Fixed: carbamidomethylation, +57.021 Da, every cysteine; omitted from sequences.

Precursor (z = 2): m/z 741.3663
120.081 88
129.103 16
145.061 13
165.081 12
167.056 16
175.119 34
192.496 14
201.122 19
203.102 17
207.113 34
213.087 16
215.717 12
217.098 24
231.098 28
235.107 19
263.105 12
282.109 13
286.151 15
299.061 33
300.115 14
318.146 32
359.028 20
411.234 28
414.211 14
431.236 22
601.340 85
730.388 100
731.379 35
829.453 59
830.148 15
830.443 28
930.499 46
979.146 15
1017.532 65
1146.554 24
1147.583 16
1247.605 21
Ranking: {"FSTESTVEGLQQR": "99%"}
Molecular formula: C62H100N18O24 | Calculated mass: 1480.7158 Da | Measured neutral mass: 1480.718 Da | Order taken from the database: F1-S2, T3-E4, G9-L10
Peaks accounted for: {"730.388": "y6", "120.081": "immonium F", "601.340": "y5", "1017.532": "y9", "829.453": "y7", "930.499": "y8", "175.119": "y1", "207.113": "a2", "318.146": "b3-H2O", "231.098": "TE internal", "217.098": "b2-H2O", "431.236": "y3", "235.107": "b2", "201.122": "TV internal", "203.102": "TE-CO internal", "213.087": "TE-H2O internal", "286.151": "y2-NH3", "414.211": "y3-NH3"}

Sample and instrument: Digested with trypsin. MS/MS on Q Exactive, fragmentation by HCD.